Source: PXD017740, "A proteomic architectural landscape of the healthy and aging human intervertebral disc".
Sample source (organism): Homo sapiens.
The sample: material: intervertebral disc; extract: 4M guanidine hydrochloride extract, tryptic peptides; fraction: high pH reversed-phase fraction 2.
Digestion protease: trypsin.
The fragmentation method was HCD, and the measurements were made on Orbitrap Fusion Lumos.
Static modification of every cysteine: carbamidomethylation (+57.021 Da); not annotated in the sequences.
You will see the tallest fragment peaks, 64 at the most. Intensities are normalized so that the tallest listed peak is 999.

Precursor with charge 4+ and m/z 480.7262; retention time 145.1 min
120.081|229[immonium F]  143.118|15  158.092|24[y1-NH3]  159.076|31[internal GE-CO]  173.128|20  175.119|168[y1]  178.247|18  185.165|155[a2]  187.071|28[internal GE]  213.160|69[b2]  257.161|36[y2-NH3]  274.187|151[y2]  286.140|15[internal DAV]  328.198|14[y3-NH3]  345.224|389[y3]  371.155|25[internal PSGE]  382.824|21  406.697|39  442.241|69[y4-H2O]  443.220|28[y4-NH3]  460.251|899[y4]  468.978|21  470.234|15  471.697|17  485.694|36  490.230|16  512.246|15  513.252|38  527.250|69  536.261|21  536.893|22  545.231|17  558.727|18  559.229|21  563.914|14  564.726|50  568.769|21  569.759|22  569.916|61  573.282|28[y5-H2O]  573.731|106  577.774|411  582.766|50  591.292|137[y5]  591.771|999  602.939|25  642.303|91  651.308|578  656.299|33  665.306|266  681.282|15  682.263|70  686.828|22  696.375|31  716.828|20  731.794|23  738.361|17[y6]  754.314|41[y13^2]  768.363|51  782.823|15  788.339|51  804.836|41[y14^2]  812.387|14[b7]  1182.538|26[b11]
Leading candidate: LVVTFVDPSGEFMDAVR and a calcium ion in place of two protons (+37.947 Da), position not fixed by the fragments
Confidence: 90%
Protein match: Cartilage intermediate layer protein 2 (CILP2, Q8IUL8); Protein positions: 520-536; Organism: Homo sapiens; Observed mass: 1918.876 Da